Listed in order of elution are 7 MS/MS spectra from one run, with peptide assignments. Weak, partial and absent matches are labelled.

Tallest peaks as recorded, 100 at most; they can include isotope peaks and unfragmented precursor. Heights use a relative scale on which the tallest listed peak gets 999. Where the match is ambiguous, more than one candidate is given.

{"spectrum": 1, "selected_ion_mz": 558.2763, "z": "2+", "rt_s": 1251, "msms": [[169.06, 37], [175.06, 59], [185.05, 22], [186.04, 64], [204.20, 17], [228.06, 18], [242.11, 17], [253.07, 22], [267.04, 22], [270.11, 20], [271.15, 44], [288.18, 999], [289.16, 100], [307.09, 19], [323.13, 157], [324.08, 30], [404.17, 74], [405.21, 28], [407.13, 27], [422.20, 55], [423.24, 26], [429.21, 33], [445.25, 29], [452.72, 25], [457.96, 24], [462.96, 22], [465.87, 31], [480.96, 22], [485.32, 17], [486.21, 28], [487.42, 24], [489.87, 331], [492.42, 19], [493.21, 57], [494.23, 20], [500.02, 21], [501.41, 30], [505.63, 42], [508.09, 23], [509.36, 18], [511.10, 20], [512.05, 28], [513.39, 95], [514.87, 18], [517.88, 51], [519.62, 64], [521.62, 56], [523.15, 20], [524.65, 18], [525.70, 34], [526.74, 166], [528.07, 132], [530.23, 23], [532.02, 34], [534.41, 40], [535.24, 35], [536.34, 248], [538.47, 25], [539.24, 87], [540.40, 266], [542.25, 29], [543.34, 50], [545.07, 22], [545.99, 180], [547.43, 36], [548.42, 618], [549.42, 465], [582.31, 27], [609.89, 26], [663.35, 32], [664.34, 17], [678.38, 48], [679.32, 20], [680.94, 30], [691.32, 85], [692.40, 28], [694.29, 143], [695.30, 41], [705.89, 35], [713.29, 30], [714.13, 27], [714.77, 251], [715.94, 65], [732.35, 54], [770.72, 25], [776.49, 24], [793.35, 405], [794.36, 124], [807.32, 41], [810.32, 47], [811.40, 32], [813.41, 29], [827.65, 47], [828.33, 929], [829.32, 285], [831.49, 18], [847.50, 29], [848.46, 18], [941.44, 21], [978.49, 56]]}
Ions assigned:
- y_1 +R, 175.06
- y_2 +L, 288.18
- y_5 +C(cam)MD, 694.29
- y_6 +V, 793.35
- y_7 +K(cam), 978.49
- y_7^2+, 489.87
- b_2 +HK(cam), 323.13
- b_3 +V, 422.20
- b_4 +C(cam), 582.31
- b_5 +M, 713.29
- b_6 +D, 828.33
- b_7 +L, 941.44
- y_2-NH3, 271.15
- b_3-H2O, 404.17
- b_6-H2O, 810.32
- y_6 isotope, 794.36
- b_6 isotope, 829.32
Candidate peptides:
#1 HK(cam)VC(cam)MDLR	more likely than not, 70%

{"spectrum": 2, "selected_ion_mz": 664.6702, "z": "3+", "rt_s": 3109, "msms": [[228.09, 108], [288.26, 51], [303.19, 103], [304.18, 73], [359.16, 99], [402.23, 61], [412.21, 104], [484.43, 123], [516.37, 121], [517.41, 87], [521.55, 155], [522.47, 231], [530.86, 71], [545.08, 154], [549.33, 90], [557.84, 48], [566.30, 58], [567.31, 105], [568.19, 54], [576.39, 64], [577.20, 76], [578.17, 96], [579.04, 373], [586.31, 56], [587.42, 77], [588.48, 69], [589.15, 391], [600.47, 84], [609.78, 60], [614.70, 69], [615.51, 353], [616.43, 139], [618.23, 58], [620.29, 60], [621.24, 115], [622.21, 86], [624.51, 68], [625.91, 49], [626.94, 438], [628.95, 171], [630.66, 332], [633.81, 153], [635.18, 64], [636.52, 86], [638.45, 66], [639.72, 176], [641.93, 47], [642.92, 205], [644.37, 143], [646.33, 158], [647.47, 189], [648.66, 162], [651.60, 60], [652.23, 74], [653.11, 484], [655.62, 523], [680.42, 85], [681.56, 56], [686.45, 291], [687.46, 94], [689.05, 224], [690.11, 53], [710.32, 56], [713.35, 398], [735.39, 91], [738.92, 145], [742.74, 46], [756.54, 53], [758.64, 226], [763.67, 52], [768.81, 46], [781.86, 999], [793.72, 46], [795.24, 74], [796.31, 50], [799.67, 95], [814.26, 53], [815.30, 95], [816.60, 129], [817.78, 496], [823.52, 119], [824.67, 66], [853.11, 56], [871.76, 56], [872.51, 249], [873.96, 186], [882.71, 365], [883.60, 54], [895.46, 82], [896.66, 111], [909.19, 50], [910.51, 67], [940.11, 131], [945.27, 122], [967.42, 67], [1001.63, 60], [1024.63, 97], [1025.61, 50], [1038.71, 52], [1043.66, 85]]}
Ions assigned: -
Candidate peptides: not identified

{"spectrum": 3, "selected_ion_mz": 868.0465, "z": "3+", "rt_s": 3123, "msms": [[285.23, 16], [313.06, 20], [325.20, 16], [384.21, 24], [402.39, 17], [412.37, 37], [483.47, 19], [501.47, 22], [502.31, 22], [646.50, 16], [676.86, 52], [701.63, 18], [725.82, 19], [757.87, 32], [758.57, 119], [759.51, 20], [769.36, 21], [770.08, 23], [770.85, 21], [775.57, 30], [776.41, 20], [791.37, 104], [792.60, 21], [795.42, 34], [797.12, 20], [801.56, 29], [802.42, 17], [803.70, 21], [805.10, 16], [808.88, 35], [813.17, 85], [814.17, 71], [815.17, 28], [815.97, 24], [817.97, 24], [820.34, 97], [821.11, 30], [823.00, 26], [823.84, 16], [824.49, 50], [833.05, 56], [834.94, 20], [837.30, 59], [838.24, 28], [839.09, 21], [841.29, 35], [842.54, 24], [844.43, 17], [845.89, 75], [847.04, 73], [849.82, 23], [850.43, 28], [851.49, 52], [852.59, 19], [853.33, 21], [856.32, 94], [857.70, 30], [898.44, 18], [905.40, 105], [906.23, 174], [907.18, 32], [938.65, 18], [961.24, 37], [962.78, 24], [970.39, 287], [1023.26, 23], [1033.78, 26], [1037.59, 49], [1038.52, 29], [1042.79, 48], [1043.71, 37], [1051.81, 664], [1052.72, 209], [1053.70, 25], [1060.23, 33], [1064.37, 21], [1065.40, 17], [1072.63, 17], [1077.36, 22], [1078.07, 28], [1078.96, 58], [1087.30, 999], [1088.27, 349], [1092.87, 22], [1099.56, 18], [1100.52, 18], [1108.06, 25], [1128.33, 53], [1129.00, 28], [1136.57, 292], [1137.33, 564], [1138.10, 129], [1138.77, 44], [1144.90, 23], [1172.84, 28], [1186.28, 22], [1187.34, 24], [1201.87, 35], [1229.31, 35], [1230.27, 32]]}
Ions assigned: -
Candidate peptides: none found

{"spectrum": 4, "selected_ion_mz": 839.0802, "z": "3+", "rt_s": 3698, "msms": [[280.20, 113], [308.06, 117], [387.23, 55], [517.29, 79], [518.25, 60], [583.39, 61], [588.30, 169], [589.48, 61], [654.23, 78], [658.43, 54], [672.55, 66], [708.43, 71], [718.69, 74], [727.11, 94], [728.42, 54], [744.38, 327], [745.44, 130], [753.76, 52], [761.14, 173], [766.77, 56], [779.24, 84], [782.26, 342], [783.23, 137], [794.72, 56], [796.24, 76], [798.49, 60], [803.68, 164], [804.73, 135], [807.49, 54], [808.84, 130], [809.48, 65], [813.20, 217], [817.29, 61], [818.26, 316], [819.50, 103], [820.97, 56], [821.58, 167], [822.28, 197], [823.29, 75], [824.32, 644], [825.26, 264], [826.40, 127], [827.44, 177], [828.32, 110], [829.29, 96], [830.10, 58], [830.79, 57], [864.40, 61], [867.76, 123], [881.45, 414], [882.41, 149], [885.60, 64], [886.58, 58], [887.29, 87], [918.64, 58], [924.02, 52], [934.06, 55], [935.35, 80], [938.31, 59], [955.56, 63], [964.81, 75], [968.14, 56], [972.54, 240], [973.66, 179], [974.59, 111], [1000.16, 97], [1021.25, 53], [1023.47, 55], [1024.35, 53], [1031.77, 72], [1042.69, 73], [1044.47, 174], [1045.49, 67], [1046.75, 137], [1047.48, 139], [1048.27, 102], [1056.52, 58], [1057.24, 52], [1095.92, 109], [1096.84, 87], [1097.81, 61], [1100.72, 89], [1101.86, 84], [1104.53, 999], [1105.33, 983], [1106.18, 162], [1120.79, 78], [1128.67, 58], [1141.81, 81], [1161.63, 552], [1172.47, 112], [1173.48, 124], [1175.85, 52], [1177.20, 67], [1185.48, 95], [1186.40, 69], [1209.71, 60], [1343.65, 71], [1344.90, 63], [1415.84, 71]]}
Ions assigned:
- y_4, 517.29
- y_5 +A, 588.30
- y_7 +GV, 744.38
- y_9 +EV, 972.54
- y_10 +K, 1100.72
- y_12 +NE, 1343.65
- y_12^2+, 672.55
- y_14^2+ +YQ, 818.26
- y_15^2+ +V, 867.76
- y_19^2+, 1104.53
- b_2 +H(cam)I, 308.06
- b_5 +DC(cam)A, 654.23
- b_6 +Q, 782.26
- b_7 +V, 881.45
- b_8 +Y, 1044.47
- b_9 +Q, 1172.47
- b_11^2+ +NE, 708.43
- b_17^2+, 1000.16
- b_18^2+ +L, 1056.52
- b_20^2+ +QE, 1185.48
- b_7-NH3, 864.40
- a_2, 280.20
- y_18^2+ or b_18-H2O^2+, 1047.48
- y_5 isotope, 589.48
- y_7 isotope, 745.44
- b_6 isotope, 783.23
- b_7 isotope, 882.41
- y_9 isotope, 973.66
- b_8 isotope, 1045.49
Candidate peptides:
#1 H(cam)IDC(cam)AQVYQNEKEVGVALQEK	about even, 55%
#2 (cam)-HIDC(cam)AQVYQNEKEVGVALQEK	less likely, 20%
These differ only in where the modification sits.

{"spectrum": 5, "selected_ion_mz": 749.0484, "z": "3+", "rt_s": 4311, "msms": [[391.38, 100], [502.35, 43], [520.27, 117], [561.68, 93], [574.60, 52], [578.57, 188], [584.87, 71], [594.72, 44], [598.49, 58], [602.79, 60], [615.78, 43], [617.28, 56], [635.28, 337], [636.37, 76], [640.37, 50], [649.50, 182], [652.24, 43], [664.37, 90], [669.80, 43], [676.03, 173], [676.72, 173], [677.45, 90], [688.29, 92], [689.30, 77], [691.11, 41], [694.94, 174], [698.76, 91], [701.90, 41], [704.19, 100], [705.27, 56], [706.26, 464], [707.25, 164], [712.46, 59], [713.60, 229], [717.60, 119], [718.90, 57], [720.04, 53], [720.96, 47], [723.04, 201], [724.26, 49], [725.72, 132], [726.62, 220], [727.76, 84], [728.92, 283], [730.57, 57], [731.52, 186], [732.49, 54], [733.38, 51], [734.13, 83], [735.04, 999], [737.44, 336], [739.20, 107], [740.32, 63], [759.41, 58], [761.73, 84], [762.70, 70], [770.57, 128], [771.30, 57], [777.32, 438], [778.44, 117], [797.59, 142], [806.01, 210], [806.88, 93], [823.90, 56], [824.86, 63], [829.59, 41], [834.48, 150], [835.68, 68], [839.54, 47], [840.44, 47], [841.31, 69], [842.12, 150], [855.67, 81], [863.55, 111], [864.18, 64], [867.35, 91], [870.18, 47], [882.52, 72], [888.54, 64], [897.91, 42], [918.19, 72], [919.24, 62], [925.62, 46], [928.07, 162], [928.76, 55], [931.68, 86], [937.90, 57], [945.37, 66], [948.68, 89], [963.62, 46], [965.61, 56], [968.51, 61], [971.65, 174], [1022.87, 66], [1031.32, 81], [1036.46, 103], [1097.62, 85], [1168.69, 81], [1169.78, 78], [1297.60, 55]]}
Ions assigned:
- y_3 +SER, 391.38
- y_4 +E, 520.27
- y_5 +D, 635.28
- y_6 +A, 706.26
- y_7 +A, 777.32
- y_8 +K(carb), 948.68
- y_12^2+, 704.19
- y_15^2+ +QKL, 888.54
- y_18^2+ +TAL, 1031.32
- b_6, 598.49
- b_8 +KL, 839.54
- b_9 +E, 968.51
- b_10 +E, 1097.62
- b_11 +A, 1168.69
- b_11^2+, 584.87
- b_12 +E, 1297.60
- b_12^2+, 649.50
- b_13^2+ +K(carb), 735.04
- b_14^2+ +A, 770.57
- b_15^2+ +A, 806.01
- b_16^2+ +D, 863.55
- b_17^2+ +E, 928.07
- b_19^2+ +SE, 1036.46
- y_5-H2O, 617.28
- y_6-H2O, 688.29
- y_7-H2O, 759.41
- b_18^2+ or y_17-H2O^2+, 971.65
- y_5 isotope, 636.37
- y_6 isotope, 707.25
- y_7 isotope, 778.44
Candidate peptides:
#1 LATALQKLEEAEK(carb)AADESER	highly likely, 90%
Monoisotopic mass: 2244.1234 Da
Intensity explained: 44%
Order not shown by the fragments: L1-A2, T3-L5, K7-L8, S18-E19

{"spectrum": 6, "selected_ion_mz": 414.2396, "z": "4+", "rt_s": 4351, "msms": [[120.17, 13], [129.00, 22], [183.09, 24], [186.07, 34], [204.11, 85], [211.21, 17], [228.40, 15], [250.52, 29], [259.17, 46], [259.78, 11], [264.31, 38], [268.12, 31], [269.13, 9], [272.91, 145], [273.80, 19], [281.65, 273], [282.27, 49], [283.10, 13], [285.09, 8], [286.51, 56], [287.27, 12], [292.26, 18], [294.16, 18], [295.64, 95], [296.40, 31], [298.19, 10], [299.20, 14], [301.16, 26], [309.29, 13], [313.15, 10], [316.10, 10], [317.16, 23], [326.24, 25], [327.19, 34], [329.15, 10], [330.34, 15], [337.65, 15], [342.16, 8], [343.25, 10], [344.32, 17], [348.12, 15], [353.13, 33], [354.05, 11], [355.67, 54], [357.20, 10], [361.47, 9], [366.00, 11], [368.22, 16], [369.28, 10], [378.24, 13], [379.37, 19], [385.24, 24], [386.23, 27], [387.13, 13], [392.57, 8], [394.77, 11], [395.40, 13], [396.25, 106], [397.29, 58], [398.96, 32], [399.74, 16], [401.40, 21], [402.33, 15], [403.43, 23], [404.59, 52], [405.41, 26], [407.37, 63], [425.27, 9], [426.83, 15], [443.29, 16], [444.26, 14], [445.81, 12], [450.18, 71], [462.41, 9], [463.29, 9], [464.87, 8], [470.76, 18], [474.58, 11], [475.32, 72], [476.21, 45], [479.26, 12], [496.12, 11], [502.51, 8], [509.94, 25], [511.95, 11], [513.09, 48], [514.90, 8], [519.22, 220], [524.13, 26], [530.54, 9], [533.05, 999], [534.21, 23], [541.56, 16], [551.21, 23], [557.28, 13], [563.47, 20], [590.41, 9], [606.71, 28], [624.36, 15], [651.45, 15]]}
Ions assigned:
- y_3 +LFK, 407.37
- y_3^2+, 204.11
- y_8^2+, 475.32
- y_9^2+ +N(deam), 533.05
- y_13^3+, 519.22
- b_5^2+, 295.64
Candidate peptides:
#1 VKNTFN(deam)GKLPFLFK	highly likely, 90%
#2 VKN(deam)TFNGKLPFLFK	less likely, 5%
These differ only in where the modification sits.
Monoisotopic mass: 1652.9290 Da
Intensity explained: 39%
Protein's organism: Mus musculus
Order not shown by the fragments: K2-F5, G7-F11, L12-K14

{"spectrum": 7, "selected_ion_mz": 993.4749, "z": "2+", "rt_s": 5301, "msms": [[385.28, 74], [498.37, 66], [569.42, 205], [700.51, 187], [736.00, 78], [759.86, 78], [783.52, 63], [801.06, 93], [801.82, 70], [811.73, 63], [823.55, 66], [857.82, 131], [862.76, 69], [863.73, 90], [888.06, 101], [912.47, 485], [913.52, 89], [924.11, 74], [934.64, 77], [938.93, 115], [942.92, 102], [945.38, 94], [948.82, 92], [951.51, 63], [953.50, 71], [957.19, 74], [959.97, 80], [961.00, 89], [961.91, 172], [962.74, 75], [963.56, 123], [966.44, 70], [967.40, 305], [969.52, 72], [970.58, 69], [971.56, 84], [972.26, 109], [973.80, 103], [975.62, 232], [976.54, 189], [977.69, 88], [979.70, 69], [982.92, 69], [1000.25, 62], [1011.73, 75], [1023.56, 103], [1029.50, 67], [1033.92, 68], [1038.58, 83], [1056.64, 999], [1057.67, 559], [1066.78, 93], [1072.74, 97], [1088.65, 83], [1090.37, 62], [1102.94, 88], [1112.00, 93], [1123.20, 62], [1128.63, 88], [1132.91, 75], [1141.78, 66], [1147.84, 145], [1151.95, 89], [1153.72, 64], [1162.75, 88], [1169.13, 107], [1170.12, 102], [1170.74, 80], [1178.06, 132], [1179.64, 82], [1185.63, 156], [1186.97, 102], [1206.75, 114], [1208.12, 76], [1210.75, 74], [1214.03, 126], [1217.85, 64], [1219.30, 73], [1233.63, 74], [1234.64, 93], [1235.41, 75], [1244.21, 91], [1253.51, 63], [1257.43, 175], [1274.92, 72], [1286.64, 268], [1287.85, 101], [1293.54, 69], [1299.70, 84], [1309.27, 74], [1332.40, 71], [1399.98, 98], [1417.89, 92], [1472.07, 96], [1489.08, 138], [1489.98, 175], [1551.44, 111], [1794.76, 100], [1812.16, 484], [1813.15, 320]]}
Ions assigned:
- y_11, 1056.64
- y_12 +E, 1185.63
- y_13 +T, 1286.64
- y_14 +M, 1417.89
- y_15 +A, 1489.08
- b_4, 385.28
- b_5 +I, 498.37
- b_6 +A, 569.42
- b_7 +M, 700.51
- b_14, 1299.70
- b_19, 1812.16
- y_11-H2O, 1038.58
- b_8-H2O, 783.52
- b_9-H2O, 912.47
- b_9-H2O isotope, 913.52
- y_11 isotope, 1057.67
- b_19 isotope, 1813.15
Candidate peptides:
#1 C(pyrocam)IGAIAMTEPGAGSDLQGVR	less likely, 35%

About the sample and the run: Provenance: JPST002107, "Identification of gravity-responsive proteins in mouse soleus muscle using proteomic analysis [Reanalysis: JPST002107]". Sample source (organism): Mus musculus. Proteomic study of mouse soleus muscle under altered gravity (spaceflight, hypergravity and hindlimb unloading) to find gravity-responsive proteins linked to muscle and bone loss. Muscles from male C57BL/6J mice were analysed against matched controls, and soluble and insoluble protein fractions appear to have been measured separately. Sample conditions: strain: C57BL/6J; material: soleus muscle; treatment: hypergravity. The protease here was trypsin. Instrument | LTQ Orbitrap Elite. Fragments were measured at unit resolution, so match them within 0.5 m/z.